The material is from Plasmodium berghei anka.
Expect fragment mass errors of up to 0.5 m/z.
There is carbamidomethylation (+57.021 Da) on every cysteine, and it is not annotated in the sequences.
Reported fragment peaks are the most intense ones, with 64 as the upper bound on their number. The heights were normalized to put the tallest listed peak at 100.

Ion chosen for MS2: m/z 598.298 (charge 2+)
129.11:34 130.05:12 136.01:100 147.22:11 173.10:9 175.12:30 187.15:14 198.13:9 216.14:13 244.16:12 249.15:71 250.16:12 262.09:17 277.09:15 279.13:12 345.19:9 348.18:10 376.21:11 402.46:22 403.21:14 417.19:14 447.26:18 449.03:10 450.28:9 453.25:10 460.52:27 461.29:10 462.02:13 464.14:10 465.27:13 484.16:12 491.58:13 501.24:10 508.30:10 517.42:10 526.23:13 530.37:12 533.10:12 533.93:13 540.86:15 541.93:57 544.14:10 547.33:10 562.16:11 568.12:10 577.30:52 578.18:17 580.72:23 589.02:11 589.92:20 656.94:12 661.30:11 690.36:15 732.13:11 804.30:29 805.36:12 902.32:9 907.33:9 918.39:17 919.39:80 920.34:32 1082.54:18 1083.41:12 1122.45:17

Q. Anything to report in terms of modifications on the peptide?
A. No reportable modification.

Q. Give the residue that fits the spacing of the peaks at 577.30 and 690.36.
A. Subtraction gives 113.06, which matches the residue mass of leucine or isoleucine (L/I) (113.08).

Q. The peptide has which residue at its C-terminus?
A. R = arginine.

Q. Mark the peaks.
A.
175.12 → y(1) +R
417.19 → y(3) +NK
577.30 → y(4) +C
690.36 → y(5) +L
804.30 → y(6) +N
919.39 → y(7) +D
1082.54 → y(8) +Y
541.93 → y(8)++
277.09 → b(2) +IY
249.15 → a(2)
136.01 → immonium Y
578.18 → y(4) 13C
805.36 → y(6) 13C
920.34 → y(7) 13C
1083.41 → y(8) 13C

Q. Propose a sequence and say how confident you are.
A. IYDNLCNKR
Chance of being right: 0.99
Competing matches: nothing close

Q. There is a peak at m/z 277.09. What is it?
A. Assignment for m/z 277.09: b(2), i.e. the first 2 residues (IY), charge 1+.

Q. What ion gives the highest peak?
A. Peak at m/z 136.01, assigned immonium Y: the immonium ion of tyrosine.

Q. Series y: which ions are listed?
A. y1, y3, y4, y5, y6, y7 and y8.

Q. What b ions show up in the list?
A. b2.